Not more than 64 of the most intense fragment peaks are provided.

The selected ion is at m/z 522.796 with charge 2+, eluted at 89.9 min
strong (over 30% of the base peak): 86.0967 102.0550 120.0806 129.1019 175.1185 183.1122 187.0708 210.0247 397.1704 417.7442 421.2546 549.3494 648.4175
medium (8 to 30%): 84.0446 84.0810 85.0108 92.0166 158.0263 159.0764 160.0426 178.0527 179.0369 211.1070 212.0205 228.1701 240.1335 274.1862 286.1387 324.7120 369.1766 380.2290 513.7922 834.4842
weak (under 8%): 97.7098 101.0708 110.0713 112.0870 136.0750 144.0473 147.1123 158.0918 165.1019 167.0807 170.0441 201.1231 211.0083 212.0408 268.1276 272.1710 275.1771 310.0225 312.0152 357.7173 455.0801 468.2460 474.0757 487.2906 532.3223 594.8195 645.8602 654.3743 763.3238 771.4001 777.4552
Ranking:
1) [Gln->pyro-Glu]-QVGEVKFVR (99%)
Mods: cyclisation to pyroglutamate on the N-terminus
Elemental formula: C48H77N13O13
Explained intensity: 68%
Backbone bonds with an ion: 7 of 8
Order not shown by the fragments: Q1-V2
Peak identities:
int. GE: 187.0708
y4: 549.3494
y3: 421.2546
imm. F: 120.0806
y5: 648.4175
y1: 175.1185
imm. E: 102.0550
a2: 183.1122
y7^2+: 417.7442
b4: 397.1704
y5^2+: 324.7120
y2: 274.1862
imm. K-NH3: 84.0810
b2: 211.1070
y7: 834.4842
a1: 84.0446
a4: 369.1766
parent-H2O^2+: 513.7922
a3: 240.1335
int. VK: 228.1701
int. VGE: 286.1387
int. GE-CO: 159.0764
y6-H2O^2+: 380.2290
b7: 771.4001
y1-NH3: 158.0918
b3: 268.1276
y4-NH3: 532.3223
imm. Q: 101.0708
y4^2+: 275.1771
imm. R-NH3: 112.0870
y6: 777.4552

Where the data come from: The study covers Homo sapiens and Mus musculus. Digested with trypsin. What were the spectra measured on? Q Exactive.